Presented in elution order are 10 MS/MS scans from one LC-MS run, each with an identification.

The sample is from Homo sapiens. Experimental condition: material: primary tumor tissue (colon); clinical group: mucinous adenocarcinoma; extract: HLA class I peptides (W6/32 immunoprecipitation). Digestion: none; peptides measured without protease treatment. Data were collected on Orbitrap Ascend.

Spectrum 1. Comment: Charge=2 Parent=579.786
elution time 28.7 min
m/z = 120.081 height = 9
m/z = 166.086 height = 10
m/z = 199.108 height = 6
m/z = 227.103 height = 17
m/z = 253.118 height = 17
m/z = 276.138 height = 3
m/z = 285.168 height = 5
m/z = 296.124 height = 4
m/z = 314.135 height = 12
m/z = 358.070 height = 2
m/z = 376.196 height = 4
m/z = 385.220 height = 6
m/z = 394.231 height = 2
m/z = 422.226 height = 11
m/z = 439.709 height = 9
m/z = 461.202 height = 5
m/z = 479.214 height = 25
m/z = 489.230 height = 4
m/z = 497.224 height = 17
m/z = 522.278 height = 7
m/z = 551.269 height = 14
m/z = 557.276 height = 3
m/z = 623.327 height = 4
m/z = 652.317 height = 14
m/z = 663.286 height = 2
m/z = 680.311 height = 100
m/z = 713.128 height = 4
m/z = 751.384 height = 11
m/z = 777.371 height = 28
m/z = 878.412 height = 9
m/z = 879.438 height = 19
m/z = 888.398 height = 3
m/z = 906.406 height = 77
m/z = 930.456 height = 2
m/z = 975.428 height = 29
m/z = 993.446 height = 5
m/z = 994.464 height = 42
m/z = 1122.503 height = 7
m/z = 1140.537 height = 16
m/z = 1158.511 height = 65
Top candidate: RLDHTQQNF
Probability correct: 90%
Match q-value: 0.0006
Explained peaks: y1 166.086, b3 385.220, b4 522.278, b5 623.327, b6 751.384, b6^2+ 376.196, b7 879.438, immonium F 120.081
Likely also present: RQHEEPESF (2+, m/z 579.76): y2 253.118, b2 285.168, b3 422.226, y4 479.214, b4 551.269, b5 680.311, b7 906.406, b8 993.446

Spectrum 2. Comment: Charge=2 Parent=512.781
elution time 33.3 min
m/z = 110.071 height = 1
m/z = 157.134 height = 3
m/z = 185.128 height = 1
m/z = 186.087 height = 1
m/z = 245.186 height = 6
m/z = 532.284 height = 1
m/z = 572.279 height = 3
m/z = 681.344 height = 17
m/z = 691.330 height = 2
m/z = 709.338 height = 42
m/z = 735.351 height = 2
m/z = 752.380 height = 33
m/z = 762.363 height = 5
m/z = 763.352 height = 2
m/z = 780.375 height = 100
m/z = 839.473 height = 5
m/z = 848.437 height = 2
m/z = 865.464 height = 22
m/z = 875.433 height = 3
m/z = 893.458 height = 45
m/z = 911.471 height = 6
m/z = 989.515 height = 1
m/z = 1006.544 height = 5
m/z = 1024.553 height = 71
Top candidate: GQTREHALL
Probability correct: 99%
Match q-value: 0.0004
Explained peaks: y2 245.186, y7 839.473, b2 186.087, b5 572.279, b6 709.338, b7 780.375, b8 893.458, b6-H2O 691.330, b7-H2O 762.363, b7-NH3 763.352, a6 681.344, a7 752.380, a8 865.464, prec 1024.553, int(AL-CO) 157.134, int(AL) 185.128, immonium H 110.071

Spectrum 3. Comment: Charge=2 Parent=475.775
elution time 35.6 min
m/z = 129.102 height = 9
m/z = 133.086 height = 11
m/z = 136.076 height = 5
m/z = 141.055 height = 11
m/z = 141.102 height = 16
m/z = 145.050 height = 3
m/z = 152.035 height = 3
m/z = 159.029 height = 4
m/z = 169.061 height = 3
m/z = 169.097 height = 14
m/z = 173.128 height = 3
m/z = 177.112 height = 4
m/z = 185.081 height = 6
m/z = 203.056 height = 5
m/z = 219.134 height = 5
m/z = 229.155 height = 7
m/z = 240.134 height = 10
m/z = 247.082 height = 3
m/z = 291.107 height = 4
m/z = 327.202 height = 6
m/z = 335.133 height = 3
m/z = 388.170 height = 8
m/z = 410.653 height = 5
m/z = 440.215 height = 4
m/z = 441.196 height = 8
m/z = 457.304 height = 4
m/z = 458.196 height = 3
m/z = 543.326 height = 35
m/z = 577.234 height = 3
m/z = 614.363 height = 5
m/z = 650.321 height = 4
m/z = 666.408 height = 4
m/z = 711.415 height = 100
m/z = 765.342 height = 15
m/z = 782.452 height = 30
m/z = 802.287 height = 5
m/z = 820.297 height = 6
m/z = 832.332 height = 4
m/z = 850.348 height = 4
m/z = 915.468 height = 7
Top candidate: APAPAPARSL
Probability correct: 99%
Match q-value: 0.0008
Explained peaks: y2 219.134, y5 543.326, y6 614.363, y7 711.415, y8 782.452, b2 169.097, b3 240.134, a2 141.102

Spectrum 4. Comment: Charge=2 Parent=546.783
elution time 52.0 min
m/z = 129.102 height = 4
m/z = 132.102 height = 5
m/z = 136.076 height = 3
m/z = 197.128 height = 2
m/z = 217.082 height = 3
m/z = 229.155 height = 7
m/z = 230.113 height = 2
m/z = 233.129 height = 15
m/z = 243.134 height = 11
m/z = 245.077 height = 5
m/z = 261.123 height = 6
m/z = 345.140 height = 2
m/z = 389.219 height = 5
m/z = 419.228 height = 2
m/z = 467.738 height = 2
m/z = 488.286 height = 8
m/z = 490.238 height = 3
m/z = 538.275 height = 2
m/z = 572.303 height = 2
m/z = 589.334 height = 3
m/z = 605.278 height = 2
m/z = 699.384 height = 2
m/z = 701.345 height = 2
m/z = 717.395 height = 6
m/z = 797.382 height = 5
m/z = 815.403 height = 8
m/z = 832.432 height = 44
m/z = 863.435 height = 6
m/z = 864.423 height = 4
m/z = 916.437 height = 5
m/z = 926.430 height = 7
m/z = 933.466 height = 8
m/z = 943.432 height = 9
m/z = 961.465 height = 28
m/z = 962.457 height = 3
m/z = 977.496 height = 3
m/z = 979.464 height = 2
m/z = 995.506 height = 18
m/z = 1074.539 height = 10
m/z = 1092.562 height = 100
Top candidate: PYKVTQDEL
Probability correct: 99%
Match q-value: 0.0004
Explained peaks: y1 132.102, y5 605.278, y8 995.506, b2 261.123, b3 389.219, b4 488.286, b5 589.334, b6 717.395, b8 961.465, y2-H2O 243.134, y8-H2O 977.496, b5-NH3 572.303, b6-H2O 699.384, a2 233.129, a8 933.466, prec-NH3^2+ 538.275, prec 1092.562, int(DE-CO) 217.082, int(TQ) 230.113, int(DE) 245.077, int(TQD) 345.140, immonium Y 136.076

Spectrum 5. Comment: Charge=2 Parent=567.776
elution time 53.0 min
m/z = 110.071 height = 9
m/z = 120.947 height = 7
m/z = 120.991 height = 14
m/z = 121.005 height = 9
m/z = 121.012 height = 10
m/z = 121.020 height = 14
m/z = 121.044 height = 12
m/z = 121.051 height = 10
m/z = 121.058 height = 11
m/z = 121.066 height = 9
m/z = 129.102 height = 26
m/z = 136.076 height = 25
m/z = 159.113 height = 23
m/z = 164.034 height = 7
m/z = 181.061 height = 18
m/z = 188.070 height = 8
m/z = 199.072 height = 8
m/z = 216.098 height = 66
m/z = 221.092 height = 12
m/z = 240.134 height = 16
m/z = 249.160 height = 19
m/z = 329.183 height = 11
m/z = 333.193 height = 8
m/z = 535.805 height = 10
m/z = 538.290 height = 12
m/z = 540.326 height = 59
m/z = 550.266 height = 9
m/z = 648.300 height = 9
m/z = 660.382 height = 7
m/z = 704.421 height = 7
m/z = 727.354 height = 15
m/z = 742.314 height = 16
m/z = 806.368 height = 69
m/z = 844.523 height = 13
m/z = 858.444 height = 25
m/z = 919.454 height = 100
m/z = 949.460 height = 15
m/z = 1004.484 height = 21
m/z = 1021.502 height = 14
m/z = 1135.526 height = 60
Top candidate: SQISAGEEKW
Probability correct: 90%
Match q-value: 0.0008
Explained peaks: y2 333.193, y5 648.300, y7 806.368, y8 919.454, b2 216.098, b3 329.183, b2-NH3 199.072

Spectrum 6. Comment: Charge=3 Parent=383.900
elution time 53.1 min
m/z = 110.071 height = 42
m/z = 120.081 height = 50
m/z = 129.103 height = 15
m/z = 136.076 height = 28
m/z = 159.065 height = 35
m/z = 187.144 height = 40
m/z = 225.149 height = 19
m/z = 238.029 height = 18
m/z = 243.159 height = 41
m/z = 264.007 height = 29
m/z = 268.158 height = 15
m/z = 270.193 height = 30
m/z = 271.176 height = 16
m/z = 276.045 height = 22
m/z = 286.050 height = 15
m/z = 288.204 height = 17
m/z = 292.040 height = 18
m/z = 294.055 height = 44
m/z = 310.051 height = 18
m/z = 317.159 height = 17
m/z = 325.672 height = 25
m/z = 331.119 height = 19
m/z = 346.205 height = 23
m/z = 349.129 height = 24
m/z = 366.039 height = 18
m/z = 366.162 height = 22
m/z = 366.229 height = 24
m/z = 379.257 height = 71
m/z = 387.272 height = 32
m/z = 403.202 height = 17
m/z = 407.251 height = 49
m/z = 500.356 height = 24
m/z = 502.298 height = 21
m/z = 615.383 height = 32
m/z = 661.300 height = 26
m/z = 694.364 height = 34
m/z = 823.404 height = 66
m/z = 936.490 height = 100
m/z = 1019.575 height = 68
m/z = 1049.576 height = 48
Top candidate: RLHQDIVRL
Probability correct: 99%
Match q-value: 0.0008
Explained peaks: y2 288.204, y3 387.272, y4 500.356, y5 615.383, b2 270.193, b3 407.251, b4^2+ 268.158, b5^2+ 325.672, y2-NH3 271.176, b5-NH3^2+ 317.159, a3 379.257, immonium H 110.071

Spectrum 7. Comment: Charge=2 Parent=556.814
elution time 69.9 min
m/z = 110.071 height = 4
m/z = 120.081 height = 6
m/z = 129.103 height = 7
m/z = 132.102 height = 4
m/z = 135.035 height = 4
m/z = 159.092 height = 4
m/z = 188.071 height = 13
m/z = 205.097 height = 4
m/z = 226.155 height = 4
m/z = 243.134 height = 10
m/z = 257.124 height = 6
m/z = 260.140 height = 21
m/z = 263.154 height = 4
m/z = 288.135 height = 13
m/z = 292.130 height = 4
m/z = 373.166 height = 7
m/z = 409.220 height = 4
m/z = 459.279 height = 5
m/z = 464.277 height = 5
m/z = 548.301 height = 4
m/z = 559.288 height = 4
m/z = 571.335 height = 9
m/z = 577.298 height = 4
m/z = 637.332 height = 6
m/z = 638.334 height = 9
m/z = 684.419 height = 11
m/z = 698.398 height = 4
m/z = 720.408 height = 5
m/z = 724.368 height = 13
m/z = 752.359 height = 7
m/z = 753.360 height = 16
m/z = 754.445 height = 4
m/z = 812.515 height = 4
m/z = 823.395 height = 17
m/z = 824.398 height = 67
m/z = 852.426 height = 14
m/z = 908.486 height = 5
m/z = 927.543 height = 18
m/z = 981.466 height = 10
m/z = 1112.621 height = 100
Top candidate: GQDKIRPLW
Probability correct: 90%
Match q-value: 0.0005
Explained peaks: y1 205.097, y4 571.335, y5 684.419, y6 812.515, y7 927.543, y7^2+ 464.277, b6 698.398, prec-NH3^2+ 548.301, prec 1112.621, immonium W 159.092
Likely also present: TWADVEARY (2+, m/z 555.76): b2 288.135, y3 409.220, y5 637.332, y6 752.359, y7 823.395

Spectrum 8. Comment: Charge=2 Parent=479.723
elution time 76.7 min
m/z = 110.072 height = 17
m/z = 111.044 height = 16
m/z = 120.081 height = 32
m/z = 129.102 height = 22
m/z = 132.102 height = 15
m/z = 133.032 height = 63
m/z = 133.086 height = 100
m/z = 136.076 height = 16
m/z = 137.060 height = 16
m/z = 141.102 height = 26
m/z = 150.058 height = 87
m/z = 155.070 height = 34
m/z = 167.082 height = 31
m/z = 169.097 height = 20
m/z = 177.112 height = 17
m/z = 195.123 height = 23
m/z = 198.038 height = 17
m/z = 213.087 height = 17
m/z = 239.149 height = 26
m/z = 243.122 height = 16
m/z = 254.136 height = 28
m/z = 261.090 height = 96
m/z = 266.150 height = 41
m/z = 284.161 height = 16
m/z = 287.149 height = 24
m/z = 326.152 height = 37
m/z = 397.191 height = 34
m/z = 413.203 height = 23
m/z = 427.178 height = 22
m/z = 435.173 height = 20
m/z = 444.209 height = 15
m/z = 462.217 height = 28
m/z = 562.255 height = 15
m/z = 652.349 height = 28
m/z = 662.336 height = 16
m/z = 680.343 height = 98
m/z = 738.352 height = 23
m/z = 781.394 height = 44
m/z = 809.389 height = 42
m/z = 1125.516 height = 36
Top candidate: APPMPSVEM
Probability correct: 99%
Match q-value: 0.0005
Explained peaks: y1 150.058, y5 562.255, b2 169.097, b3 266.150, b4 397.191, b7 680.343, b8 809.389, y2-H2O 261.090, b7-H2O 662.336, a2 141.102, a7 652.349, a8 781.394, int(PSV) 284.161, int(PPM) 326.152, int(PSVE) 413.203

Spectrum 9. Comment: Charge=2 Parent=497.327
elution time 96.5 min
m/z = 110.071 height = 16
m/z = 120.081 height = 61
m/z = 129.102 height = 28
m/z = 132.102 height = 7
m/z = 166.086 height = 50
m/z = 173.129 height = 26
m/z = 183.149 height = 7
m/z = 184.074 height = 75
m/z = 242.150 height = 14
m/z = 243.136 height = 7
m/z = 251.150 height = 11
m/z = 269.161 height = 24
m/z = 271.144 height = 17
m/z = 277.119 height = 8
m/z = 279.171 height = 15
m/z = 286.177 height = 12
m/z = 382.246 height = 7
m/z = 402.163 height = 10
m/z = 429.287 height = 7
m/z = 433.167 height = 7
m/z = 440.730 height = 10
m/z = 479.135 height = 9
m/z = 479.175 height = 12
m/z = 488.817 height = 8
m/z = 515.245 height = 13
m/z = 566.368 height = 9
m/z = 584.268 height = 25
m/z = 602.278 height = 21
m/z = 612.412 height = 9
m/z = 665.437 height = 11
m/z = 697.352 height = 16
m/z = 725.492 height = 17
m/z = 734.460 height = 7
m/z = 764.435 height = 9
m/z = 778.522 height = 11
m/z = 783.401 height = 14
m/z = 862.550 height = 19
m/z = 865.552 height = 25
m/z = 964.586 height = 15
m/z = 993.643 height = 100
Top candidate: KSLVAILHL
Probability correct: 99%
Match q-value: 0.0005
Explained peaks: y1 132.102, y2 269.161, y3 382.246, y5 566.368, y6 665.437, y7 778.522, y8 865.552, b6 612.412, b7 725.492, b8 862.550, y2-H2O 251.150, prec-NH3^2+ 488.817, prec 993.643, immonium H 110.071

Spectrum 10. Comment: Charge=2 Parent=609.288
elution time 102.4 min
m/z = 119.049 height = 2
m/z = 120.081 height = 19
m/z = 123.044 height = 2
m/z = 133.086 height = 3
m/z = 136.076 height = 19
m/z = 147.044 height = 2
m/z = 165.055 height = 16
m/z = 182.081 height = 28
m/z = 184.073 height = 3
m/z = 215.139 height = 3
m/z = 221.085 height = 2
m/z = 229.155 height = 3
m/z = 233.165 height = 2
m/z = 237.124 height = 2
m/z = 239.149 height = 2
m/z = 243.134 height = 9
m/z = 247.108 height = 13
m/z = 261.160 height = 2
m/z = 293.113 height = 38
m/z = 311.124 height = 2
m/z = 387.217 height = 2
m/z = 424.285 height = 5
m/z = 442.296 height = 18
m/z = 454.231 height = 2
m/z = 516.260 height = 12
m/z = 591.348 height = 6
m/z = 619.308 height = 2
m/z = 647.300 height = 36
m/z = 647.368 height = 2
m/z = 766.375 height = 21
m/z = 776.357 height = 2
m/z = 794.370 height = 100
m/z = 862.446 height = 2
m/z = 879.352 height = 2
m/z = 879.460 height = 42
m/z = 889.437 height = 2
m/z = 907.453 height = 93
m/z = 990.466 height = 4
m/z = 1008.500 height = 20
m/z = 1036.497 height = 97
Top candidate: RMVEMFLEY
Probability correct: 99%
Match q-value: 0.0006
Explained peaks: y1 182.081, y2 311.124, b3 387.217, b4 516.260, b5 647.300, b6 794.370, b7 907.453, b7^2+ 454.231, b8 1036.497, y2-H2O 293.113, b6-H2O 776.357, b7-H2O 889.437, a5 619.308, a6 766.375, a7 879.460, a8 1008.500, int(LE-CO) 215.139, int(FL-CO) 233.165, int(LE) 243.134, int(FL) 261.160, immonium F 120.081, immonium Y 136.076